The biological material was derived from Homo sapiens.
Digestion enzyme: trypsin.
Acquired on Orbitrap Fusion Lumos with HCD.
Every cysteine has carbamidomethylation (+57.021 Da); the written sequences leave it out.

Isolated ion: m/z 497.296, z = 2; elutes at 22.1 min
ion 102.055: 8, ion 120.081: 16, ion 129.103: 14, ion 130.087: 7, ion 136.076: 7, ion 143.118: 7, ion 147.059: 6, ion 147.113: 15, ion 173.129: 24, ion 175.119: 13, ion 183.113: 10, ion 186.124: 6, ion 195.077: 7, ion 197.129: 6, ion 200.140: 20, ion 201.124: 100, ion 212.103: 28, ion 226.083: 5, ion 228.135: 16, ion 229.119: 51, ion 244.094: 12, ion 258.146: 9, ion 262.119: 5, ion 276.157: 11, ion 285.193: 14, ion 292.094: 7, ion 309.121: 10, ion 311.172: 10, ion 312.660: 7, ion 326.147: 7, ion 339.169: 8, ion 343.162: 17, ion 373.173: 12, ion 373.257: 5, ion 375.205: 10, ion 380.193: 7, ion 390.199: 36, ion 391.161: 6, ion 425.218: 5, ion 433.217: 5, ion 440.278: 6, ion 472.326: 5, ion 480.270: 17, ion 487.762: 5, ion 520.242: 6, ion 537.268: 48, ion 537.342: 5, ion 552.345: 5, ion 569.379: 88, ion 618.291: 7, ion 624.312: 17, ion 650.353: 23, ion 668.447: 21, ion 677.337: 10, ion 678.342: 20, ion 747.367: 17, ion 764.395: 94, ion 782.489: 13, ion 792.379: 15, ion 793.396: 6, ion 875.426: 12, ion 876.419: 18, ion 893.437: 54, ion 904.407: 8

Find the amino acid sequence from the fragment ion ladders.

Precursor m/z = 497.296, charge = 2+, neutral mass = 992.577 Da.

y series read C-terminus first; origin at water plus a proton (19.018):
y1 175.119: +156.101 = R
y3 373.257: +198.138 = maybe V + V
y4 472.326: +99.069 = V
y5 569.379: +97.053 = P
y6 668.447: +99.068 = V
y7 782.489: +114.042 = N
Delta mass, final y ion to intact peptide (MH+): 211.10 = a gap consistent with N + P

Here is the b series, read from the N-terminus and starting from a proton (1.007):
b2 212.103: +211.096 = a gap consistent with N + P
b3 326.147: +114.044 = N
b4 425.218: +99.071 = V

These singly charged ions give only part of the sequence: {211.096}NVPV{198.138}R.

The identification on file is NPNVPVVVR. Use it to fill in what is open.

Gap 211.096 -> NP (211.096)
Gap 198.138 -> VV (198.137)
Whole peptide: calculated 992.577 Da, measured 992.577.

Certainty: 99%
Fragment ions:
mz,ion
175.119,y1
195.077,b2-17
212.103,b2
285.193,y5^2
309.121,b3-17
311.172,internal-PNV
326.147,b3
373.257,y3
425.218,b4
440.278,y8^2
472.326,y4
569.379,y5
668.447,y6
782.489,y7